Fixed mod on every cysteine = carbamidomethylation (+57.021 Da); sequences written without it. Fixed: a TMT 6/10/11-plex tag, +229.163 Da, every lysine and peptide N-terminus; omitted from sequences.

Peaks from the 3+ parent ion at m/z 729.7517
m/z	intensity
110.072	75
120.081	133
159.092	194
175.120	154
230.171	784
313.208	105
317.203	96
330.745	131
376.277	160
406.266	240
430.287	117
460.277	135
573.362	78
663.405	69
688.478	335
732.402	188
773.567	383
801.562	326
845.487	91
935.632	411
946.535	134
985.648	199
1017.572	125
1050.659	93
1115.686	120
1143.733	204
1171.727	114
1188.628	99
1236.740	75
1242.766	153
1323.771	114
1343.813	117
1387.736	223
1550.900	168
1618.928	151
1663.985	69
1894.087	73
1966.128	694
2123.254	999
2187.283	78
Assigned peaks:
376.277,y1 +K
935.632,y4 +TTK
1050.659,y5 +D
1236.740,y6 +W
1323.771,y7 +S
1550.900,y10 +GGL
1663.985,y11 +I
460.277,b2-CH4SO
573.362,b3-CH4SO
1188.628,b9-CH4SO
120.081,Imm-F
159.092,Imm-W
230.171,whole tag
Peptide call: M(+15.99)FIGGLSWDTTKK
Estimated confidence: almost certain, 99%
Precursor mass error: -2.1 ppm | Intensity explained: 31% | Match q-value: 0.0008 | Neutral mass: 2186.233 Da | Order not fixed by the main ion series: M1-F2, G4-L6, T10-K12

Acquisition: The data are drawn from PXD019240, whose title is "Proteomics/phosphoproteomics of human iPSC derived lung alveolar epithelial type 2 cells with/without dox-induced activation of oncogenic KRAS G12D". Sample: Homo sapiens. Protease: trypsin. Instrument for these spectra: Q Exactive HF-X. Multiply charged fragments may be listed at their singly charged m/z, since the data were charge-deconvoluted.